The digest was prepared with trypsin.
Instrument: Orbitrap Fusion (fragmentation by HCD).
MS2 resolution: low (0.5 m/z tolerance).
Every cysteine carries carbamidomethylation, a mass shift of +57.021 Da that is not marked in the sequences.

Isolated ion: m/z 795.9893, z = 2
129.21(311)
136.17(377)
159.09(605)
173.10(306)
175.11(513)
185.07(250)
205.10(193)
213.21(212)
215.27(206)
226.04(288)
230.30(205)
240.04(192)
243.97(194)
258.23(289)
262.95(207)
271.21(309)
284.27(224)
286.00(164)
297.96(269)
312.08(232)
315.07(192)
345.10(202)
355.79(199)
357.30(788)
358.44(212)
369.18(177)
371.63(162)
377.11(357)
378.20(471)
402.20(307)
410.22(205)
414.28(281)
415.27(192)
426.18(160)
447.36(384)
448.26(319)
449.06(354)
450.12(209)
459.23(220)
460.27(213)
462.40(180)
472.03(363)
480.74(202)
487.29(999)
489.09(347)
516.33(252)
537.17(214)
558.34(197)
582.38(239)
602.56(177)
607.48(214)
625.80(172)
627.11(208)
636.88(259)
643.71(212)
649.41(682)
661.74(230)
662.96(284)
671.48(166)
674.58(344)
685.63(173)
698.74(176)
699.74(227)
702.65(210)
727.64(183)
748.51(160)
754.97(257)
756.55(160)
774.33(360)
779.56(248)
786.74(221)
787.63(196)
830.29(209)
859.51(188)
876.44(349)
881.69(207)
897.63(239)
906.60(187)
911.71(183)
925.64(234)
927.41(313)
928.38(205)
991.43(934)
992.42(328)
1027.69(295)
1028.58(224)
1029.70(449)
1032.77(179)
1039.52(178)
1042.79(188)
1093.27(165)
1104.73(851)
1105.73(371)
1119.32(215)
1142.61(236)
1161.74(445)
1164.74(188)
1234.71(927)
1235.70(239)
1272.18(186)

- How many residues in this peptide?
  The peptide has 14 residues.

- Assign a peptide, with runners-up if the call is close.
  TVRPLVILPDAQLR (99%)

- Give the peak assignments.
  a2 173.10
y1 175.11
b3 357.30
b3 M+1 358.44
a4 426.18
y4 487.29
b6-NH3 649.41
b7 779.56
y8 925.64
b10 1104.73
b10 M+1 1105.73
y11 1234.71
y11 M+1 1235.70